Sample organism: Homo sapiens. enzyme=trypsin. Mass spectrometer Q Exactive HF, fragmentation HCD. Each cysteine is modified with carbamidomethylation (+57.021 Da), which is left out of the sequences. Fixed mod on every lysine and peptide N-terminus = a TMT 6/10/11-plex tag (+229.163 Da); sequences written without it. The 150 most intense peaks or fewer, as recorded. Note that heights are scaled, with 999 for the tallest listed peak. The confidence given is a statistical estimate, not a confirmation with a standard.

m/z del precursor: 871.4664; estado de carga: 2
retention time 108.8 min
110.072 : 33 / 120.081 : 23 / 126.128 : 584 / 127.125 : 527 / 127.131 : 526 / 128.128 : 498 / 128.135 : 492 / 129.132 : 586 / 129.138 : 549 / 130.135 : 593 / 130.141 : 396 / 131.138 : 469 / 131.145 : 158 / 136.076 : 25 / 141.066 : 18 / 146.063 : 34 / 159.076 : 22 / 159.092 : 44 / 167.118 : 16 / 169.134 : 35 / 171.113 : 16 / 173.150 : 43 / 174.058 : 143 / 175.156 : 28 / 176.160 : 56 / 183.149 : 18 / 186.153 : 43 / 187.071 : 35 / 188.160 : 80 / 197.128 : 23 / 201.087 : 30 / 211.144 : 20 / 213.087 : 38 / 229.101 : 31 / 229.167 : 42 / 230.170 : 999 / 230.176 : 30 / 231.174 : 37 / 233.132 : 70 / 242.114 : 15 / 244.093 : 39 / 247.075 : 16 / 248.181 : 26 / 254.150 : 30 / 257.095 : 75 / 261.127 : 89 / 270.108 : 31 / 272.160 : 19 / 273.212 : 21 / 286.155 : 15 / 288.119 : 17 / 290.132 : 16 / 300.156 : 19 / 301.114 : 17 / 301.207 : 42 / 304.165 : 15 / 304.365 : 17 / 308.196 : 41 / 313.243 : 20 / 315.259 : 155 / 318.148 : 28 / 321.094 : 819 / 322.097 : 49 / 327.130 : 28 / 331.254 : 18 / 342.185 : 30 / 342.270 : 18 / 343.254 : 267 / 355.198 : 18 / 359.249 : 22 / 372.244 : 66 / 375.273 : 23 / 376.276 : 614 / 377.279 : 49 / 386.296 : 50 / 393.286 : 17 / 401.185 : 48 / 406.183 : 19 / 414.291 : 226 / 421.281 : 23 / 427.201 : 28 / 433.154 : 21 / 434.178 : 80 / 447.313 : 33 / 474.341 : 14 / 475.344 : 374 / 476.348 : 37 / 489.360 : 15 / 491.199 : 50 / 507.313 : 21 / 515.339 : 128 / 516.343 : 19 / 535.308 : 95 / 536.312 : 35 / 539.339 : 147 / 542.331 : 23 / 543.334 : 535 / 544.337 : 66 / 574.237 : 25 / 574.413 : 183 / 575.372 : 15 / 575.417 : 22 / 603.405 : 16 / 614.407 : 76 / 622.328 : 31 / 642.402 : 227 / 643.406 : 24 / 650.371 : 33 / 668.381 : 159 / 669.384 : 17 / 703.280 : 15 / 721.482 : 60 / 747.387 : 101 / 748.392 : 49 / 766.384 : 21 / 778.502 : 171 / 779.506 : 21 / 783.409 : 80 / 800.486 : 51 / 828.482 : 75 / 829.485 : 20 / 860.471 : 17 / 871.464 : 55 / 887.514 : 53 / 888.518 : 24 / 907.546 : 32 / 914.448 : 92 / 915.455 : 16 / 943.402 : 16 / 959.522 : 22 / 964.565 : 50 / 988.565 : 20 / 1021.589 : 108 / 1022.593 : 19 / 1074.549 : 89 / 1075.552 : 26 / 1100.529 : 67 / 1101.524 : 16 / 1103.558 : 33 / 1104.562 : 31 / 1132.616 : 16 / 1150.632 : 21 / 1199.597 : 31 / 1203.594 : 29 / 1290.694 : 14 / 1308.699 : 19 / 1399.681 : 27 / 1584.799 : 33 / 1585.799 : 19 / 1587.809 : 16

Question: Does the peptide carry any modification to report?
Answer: No, none to report.

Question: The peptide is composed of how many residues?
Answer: 10 residues in total.

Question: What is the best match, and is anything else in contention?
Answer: LAEVWMDEYK (near certain, 99%)

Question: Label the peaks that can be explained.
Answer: 126.128 (tag reporter) | 127.125 (tag reporter) | 127.131 (tag reporter) | 128.128 (tag reporter) | 128.135 (tag reporter) | 129.132 (tag reporter) | 129.138 (tag reporter) | 130.135 (tag reporter) | 130.141 (tag reporter) | 131.138 (tag reporter) | 131.145 (tag reporter) | 136.076 (immonium Y) | 159.092 (immonium W) | 230.170 (tag ion) | 231.174 (tag ion isotope) | 300.156 (int. AEV) | 315.259 (a1) | 343.254 (b1) | 359.249 (y1-NH3) | 376.276 (y1) | 377.279 (y1 isotope) | 386.296 (a2) | 414.291 (b2) | 433.154 (int. WMD) | 515.339 (a3) | 516.343 (a3 isotope) | 539.339 (y2) | 543.334 (b3) | 544.337 (b3 isotope) | 614.407 (a4) | 642.402 (b4) | 643.406 (b4 isotope) | 650.371 (y3-H2O) | 668.381 (y3) | 669.384 (y3 isotope) | 766.384 (y4-NH3) | 783.409 (y4) | 800.486 (a5) | 828.482 (b5) | 829.485 (b5 isotope) | 871.464 (p++) | 914.448 (y5) | 915.455 (y5 isotope) | 959.522 (b6) | 1074.549 (b7) | 1075.552 (b7 isotope) | 1100.529 (y6) | 1101.524 (y6 isotope) | 1199.597 (y7) | 1203.594 (b8) | 1399.681 (y9)